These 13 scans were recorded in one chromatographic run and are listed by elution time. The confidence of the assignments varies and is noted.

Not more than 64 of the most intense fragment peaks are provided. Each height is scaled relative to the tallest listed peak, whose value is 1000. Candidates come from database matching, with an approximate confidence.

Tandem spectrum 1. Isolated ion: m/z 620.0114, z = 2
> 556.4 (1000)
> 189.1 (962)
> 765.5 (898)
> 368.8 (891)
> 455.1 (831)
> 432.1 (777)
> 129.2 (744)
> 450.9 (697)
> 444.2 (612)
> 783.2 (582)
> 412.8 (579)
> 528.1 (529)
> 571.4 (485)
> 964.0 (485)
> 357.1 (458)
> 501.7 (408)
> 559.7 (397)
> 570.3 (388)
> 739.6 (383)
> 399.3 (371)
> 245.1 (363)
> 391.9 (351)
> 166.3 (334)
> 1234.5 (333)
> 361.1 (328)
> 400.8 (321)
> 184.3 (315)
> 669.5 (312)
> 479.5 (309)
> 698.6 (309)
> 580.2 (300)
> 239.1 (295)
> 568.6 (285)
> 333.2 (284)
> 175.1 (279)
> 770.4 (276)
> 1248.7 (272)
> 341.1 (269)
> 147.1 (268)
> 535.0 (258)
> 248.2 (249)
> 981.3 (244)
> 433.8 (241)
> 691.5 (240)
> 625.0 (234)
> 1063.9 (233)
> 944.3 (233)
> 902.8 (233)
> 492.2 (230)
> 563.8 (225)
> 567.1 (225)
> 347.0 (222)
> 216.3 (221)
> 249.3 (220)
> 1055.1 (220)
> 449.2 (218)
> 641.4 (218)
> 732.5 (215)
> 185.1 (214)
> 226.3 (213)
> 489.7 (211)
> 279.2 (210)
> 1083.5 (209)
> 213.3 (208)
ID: unidentified

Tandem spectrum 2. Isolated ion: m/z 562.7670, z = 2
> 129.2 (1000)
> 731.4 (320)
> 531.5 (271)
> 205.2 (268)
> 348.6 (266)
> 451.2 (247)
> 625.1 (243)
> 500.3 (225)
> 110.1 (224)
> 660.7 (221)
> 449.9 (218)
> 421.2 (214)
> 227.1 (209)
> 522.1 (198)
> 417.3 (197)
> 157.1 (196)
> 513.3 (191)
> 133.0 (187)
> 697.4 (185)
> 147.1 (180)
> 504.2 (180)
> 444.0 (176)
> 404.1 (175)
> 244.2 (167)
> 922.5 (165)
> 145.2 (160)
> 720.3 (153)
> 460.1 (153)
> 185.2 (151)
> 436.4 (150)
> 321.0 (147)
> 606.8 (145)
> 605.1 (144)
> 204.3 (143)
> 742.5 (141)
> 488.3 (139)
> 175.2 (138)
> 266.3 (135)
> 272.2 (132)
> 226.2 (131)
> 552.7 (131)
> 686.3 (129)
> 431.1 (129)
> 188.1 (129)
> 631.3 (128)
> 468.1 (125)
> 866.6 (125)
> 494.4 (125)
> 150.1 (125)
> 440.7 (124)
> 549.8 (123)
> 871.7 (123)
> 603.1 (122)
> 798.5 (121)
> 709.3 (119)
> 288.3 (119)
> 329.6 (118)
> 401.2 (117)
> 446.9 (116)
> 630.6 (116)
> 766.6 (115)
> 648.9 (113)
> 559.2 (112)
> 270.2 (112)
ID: not identified

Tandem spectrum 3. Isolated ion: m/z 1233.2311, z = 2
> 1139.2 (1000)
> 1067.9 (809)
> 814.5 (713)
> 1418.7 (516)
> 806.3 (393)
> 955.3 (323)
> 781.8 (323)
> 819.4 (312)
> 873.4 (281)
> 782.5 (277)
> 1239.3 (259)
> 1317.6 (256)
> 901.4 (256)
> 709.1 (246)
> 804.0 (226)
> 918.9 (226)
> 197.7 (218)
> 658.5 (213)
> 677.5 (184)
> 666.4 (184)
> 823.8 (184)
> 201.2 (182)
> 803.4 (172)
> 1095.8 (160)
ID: unidentified

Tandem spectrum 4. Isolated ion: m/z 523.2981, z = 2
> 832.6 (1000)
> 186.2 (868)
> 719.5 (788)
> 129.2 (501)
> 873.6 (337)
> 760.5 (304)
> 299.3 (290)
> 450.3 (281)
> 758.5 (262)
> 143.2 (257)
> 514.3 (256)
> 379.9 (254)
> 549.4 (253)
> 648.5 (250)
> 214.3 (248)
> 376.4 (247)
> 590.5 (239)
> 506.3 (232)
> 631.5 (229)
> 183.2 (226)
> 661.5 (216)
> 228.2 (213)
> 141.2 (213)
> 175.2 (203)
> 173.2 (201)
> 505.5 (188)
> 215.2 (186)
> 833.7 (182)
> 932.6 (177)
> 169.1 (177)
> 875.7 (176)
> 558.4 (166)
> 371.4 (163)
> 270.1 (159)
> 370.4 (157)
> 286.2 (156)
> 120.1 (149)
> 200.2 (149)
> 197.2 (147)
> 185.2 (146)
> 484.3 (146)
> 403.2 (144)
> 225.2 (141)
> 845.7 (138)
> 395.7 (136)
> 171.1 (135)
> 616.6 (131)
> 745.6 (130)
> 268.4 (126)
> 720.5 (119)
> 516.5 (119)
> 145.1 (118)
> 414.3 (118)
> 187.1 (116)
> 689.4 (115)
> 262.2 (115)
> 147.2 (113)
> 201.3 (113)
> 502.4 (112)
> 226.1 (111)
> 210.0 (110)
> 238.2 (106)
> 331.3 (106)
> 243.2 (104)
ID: NVSEATLLAK (85%); anything else (15%)
Chemical formula: C45H80N12O16
Theoretical neutral mass: 1044.5815 Da
Source protein: DUF4132 domain-containing protein (DR_A0166, Q9RYY7)
Residues the ladder does not order: N1-V2, E4-L7, L8-A9
Marked peaks: {"129.2": "y1-H2O", "147.2": "y1", "186.2": "a2", "197.2": "b2-NH3", "200.2": "y2-H2O", "214.3": "b2", "331.3": "y3", "514.3": "precursor-H2O++", "745.6": "y7", "832.6": "y8", "833.7": "y8 isotope"}

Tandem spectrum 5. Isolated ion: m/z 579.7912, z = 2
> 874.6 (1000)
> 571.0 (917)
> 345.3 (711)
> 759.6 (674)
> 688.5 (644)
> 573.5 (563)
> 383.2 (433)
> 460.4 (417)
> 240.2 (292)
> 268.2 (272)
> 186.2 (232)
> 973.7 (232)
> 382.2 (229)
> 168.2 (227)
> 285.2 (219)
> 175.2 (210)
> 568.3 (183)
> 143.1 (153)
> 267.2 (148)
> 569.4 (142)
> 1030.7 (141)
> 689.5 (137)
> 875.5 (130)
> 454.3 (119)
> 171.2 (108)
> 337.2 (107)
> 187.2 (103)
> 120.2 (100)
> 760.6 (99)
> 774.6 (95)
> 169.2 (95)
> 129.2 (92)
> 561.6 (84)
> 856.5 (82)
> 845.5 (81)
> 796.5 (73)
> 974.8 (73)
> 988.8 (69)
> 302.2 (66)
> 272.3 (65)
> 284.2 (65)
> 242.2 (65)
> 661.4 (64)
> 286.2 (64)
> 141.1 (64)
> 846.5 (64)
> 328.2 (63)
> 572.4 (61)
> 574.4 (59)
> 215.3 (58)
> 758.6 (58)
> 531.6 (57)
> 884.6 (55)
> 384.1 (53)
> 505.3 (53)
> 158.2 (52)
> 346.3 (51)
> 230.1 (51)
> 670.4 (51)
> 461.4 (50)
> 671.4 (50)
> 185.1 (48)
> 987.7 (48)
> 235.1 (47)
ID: not identified

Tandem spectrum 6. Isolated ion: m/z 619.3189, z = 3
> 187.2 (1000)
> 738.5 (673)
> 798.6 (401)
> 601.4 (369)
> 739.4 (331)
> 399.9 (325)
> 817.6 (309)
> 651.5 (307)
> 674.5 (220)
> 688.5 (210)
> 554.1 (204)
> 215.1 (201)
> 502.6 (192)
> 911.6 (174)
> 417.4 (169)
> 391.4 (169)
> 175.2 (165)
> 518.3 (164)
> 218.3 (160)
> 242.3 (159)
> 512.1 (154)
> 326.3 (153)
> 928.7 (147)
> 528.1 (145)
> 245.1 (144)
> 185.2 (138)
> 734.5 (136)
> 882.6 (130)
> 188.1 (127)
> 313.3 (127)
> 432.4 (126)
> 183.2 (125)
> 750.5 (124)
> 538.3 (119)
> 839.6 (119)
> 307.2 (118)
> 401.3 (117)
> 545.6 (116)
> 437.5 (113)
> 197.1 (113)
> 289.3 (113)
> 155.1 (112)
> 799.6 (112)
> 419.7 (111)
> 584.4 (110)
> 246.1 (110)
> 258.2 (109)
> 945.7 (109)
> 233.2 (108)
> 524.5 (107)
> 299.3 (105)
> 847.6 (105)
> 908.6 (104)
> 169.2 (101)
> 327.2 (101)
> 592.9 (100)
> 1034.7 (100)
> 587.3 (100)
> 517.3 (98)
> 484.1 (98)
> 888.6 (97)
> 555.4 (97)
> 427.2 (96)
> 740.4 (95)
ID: RIM(ox)YAM(ox)LQEGLASNVK (70%); anything else (30%)
Marked peaks: {"242.3": "a2", "326.3": "b5++", "399.9": "b6++", "417.4": "b3", "518.3": "y5", "651.5": "b5", "688.5": "y7", "798.6": "b6", "799.6": "b6 isotope", "817.6": "y8", "911.6": "b7", "945.7": "y9"}

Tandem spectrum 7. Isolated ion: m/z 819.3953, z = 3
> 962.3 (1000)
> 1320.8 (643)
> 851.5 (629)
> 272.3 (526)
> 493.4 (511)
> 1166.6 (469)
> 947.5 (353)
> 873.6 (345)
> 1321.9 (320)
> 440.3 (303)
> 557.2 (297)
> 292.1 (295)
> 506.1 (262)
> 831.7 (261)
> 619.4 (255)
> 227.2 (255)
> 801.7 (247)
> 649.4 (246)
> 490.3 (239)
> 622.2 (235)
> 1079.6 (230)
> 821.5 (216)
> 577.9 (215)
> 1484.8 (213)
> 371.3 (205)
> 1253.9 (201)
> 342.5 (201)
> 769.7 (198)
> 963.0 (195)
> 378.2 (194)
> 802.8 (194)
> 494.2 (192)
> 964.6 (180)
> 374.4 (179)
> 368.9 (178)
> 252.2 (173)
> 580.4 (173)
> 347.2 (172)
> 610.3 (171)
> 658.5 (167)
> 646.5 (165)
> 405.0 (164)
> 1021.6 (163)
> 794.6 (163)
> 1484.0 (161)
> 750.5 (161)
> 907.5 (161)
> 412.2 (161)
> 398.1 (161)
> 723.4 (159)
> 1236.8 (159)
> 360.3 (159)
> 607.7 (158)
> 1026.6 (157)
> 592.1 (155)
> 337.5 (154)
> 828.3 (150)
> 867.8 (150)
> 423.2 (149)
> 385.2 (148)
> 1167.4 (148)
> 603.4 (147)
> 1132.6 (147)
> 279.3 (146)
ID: unknown

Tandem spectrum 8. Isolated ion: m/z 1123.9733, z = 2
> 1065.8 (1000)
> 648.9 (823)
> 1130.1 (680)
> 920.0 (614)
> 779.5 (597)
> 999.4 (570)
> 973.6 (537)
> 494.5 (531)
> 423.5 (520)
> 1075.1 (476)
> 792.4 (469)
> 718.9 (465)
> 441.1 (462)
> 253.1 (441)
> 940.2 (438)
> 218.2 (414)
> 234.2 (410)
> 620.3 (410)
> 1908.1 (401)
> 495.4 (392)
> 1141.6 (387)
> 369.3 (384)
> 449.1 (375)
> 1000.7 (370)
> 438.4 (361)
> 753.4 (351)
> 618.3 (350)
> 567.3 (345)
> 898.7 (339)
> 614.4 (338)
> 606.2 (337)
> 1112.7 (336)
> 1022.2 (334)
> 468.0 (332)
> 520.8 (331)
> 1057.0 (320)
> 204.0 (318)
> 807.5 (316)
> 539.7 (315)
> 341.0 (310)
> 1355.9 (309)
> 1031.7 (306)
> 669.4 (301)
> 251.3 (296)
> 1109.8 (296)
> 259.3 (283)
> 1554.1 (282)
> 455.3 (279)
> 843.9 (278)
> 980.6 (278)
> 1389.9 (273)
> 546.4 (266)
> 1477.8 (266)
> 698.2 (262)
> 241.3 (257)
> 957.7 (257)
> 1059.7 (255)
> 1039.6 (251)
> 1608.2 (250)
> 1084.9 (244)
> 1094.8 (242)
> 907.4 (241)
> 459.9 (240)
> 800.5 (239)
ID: unknown

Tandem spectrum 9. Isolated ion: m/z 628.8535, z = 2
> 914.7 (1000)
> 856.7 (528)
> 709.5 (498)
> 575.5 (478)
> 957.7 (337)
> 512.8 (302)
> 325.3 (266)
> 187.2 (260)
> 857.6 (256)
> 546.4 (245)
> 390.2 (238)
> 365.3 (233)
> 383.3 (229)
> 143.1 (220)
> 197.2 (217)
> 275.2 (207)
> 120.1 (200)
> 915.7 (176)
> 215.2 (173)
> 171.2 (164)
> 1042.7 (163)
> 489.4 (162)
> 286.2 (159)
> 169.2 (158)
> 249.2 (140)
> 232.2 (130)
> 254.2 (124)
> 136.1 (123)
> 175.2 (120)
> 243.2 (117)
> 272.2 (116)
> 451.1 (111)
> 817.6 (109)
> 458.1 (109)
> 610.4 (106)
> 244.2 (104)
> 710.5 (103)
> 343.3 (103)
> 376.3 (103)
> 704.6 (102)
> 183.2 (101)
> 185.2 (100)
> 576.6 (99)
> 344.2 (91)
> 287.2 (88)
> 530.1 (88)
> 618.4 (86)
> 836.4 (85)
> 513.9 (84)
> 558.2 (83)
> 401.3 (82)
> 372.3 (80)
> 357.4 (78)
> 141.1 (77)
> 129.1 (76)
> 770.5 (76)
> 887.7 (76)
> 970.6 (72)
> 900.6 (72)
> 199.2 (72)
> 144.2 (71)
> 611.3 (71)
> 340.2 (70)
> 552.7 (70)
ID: LTQPLEPFVGR (98%)
Chemical formula: C58H93N15O16
Theoretical neutral mass: 1255.6925 Da
Source protein: tRNA(Ile)-lysidine synthase (tilS, Q9RV23)
Residues the ladder does not order: L1-T2, P7-V9
Marked peaks: {"120.1": "immonium F", "175.2": "y1", "187.2": "a2", "197.2": "b2-H2O", "215.2": "b2", "232.2": "y2", "325.3": "b3-H2O", "343.3": "b3", "458.1": "y8++", "575.5": "y5", "576.6": "y5 isotope", "704.6": "y6", "817.6": "y7", "914.7": "y8", "915.7": "y8 isotope", "1042.7": "y9"}

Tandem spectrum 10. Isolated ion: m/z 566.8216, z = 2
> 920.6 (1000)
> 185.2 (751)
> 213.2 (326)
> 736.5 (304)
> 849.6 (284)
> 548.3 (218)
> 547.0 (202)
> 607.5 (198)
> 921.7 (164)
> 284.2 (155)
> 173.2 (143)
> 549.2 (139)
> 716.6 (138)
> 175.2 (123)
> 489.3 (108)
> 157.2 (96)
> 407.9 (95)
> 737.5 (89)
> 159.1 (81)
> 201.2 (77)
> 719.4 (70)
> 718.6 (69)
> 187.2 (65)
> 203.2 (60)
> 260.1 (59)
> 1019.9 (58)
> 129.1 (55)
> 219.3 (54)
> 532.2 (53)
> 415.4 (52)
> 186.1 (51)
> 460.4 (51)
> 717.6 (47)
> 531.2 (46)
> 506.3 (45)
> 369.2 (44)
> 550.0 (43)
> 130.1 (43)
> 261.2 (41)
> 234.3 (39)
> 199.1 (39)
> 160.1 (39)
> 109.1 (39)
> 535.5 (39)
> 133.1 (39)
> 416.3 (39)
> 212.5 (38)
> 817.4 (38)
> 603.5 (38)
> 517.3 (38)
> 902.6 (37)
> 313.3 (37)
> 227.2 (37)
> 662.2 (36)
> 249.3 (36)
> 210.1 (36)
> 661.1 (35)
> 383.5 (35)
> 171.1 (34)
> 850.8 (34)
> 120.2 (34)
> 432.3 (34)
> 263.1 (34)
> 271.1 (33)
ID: no confident match

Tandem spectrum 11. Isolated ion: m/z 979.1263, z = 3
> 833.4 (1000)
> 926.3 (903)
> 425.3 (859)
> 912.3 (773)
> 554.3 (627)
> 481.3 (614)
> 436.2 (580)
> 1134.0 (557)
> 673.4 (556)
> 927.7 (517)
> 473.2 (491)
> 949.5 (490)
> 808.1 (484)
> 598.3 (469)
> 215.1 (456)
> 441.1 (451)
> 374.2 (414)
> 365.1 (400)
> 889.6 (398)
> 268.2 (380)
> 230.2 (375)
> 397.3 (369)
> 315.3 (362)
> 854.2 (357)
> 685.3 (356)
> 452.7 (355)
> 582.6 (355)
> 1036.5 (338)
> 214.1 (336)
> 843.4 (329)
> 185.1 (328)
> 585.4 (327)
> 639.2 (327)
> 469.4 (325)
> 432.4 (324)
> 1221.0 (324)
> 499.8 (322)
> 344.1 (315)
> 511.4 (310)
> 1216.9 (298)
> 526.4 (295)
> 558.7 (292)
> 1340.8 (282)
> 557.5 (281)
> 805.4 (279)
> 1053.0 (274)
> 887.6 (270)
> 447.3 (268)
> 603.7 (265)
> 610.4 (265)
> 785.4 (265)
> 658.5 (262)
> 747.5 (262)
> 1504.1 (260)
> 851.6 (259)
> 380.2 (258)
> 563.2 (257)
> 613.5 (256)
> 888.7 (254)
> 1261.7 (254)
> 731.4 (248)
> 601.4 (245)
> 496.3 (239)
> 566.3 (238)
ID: not identified

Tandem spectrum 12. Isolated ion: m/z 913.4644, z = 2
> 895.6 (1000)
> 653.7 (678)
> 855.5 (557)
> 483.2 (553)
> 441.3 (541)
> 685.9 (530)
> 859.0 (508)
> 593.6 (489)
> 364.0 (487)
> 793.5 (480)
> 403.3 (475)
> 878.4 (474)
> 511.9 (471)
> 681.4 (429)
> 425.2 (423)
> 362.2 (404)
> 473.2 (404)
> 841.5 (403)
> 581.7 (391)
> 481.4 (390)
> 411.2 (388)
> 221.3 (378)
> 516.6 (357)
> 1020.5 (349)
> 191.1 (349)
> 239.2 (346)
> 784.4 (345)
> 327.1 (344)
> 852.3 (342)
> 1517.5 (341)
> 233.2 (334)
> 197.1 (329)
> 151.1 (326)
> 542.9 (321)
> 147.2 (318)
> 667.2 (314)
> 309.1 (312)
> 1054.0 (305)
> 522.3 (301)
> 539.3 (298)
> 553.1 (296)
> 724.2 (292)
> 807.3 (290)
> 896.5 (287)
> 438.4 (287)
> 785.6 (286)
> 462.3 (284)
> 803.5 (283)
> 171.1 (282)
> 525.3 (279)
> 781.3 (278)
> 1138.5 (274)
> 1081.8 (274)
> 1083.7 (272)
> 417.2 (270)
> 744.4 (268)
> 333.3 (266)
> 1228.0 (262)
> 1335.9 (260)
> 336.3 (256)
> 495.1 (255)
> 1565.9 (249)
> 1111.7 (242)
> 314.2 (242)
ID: unknown

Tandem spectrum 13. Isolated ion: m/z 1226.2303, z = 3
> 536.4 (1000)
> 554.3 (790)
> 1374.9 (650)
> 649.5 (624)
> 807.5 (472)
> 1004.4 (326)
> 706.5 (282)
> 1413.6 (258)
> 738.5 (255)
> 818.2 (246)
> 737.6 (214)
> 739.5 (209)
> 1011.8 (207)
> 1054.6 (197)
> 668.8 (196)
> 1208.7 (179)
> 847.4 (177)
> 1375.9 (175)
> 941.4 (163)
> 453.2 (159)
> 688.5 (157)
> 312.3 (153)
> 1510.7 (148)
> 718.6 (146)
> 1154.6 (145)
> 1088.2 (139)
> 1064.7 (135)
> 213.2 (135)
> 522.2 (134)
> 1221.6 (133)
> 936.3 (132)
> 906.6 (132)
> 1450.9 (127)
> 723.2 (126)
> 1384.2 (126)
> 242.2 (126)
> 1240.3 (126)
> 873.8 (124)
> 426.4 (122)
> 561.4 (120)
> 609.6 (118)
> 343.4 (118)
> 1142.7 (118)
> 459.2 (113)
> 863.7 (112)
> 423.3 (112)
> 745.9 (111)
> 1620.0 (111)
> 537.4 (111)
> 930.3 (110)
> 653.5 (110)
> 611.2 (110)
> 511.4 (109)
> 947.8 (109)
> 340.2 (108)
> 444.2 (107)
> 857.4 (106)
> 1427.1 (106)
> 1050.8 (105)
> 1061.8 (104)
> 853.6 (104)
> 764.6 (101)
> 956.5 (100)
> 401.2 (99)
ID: (pyro)-QIDLTLADPEDPDYTPGSYDLPAAAQETPM(ox)TDVK (90%)
Chemical formula: C160H242N36O61S
Theoretical neutral mass: 3675.6662 Da
Source protein: Ribonuclease R (rnr, Q9RXG0)
Residues the ladder does not order: Q1-D3, L6-A7, P9-Y14, P16-S18, Y19-L21, P22-A25, M30-K34
Marked peaks: {"312.3": "a3", "340.2": "b3", "453.2": "b4", "536.4": "b5-H2O", "537.4": "b5-H2O isotope", "554.3": "b5", "609.6": "y5", "649.5": "b6-H2O", "706.5": "y6", "738.5": "b7", "807.5": "y7", "853.6": "b8", "936.3": "y8", "956.5": "b18++", "1004.4": "y19++", "1054.6": "y20++", "1064.7": "y9", "1374.9": "y13", "1375.9": "y13 isotope"}

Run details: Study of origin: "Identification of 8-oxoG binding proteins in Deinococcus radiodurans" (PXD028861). Taxon: Deinococcus radiodurans R1 = ATCC 13939 = DSM 20539. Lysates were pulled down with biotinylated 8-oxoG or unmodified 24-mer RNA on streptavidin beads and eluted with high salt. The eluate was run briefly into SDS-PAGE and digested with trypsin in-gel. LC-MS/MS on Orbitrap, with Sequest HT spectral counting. Experimental condition: strain: R1 (ATCC 13939); material: whole-cell lysate; genotype: wild type; treatment: 8-oxoG-modified RNA bait; medium: TGY; time: harvested at OD600 0.8; extract: RNA affinity pull-down eluate. The enzyme used for digestion was trypsin. Fragmentation used: HCD. Fragment masses are of low resolution, good to about 0.5 m/z.